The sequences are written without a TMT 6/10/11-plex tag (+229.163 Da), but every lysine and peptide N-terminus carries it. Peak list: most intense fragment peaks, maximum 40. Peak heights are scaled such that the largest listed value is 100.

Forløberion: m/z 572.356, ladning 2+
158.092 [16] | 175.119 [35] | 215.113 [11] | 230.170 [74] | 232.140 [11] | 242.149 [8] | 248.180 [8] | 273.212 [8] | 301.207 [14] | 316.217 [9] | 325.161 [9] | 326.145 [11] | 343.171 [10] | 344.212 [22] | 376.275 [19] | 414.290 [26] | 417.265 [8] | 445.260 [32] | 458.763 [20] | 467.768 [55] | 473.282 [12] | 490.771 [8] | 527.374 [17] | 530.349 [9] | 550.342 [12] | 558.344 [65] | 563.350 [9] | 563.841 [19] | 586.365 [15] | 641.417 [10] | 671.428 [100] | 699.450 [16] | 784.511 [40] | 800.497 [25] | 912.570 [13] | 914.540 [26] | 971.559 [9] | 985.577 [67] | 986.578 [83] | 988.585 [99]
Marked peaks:
158.092 y1-NH3
175.119 y1
215.113 y2-NH3
230.170 whole tag
232.140 y2
242.149 internal-LQ
316.217 a1
343.171 y3-NH3
344.212 b1
417.265 a2
445.260 b2
473.282 y4
530.349 a3
558.344 b3
563.350 precursor-H2O 2+
563.841 precursor-NH3 2+
586.365 y5
671.428 b4
699.450 y6
784.511 b5
800.497 y7
912.570 b6
What it could be:
1. NTLLLQGR | 99%
Modifications: only the fixed ones; Calculated monoisotopic mass: 1142.6974 Da; Matched intensity: 53%; Taxon: Drosophila melanogaster; Order taken from the database: none

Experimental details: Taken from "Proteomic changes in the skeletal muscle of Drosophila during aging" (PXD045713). Biological source: Drosophila melanogaster. Digested with trypsin. Tandem mass spectra were obtained on Orbitrap Fusion by means of HCD fragmentation.